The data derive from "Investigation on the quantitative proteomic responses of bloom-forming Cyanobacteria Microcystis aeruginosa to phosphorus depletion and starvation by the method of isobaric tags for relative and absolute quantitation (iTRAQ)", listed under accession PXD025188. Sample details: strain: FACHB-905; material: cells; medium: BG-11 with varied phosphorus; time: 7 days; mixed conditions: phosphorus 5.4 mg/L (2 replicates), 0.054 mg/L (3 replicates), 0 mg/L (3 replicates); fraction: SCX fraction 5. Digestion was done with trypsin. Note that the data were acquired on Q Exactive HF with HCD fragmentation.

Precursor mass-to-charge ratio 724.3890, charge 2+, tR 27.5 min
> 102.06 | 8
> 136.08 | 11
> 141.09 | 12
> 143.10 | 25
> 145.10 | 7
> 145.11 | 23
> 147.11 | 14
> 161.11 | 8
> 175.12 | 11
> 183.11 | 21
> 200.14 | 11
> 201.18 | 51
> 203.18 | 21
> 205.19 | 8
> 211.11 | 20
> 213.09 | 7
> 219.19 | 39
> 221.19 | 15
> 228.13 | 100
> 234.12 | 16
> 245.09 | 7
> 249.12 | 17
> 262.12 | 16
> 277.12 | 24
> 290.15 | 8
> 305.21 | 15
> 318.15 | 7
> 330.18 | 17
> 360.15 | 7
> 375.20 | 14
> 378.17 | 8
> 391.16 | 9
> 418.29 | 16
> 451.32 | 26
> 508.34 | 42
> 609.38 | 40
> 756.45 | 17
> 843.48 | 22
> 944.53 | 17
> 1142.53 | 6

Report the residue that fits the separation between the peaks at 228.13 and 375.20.
Gap 147.07: phenylalanine (F), residue mass 147.07.

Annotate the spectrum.
| m/z | ion |
|---|---|
| 228.13 | b2 |
| 508.34 | y2 |
| 609.38 | y3 |
| 451.32 | y1 |
| 277.12 | internal-FE |
| 843.48 | y5 |
| 211.11 | b2-NH3 |
| 249.12 | internal-FT |
| 944.53 | y6 |
| 756.45 | y4 |
| 262.12 | internal-NF |
| 234.12 | internal-NF-CO |
| 305.21 | cleaved tag |
| 375.20 | b3 |
| 200.14 | a2 |
| 391.16 | internal-NFE |
| 102.06 | Imm-E |
| 378.17 | internal-FET |
| 360.15 | internal-FET-H2O |

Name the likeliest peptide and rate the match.
LNFETSFTGK[iTRAQ8plex]
Match probability: 0.99
Competing matches: n/a

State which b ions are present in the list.
b2 and b3.

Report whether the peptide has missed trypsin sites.
Zero missed sites.

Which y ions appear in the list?
y1, y2, y3, y4, y5 and y6.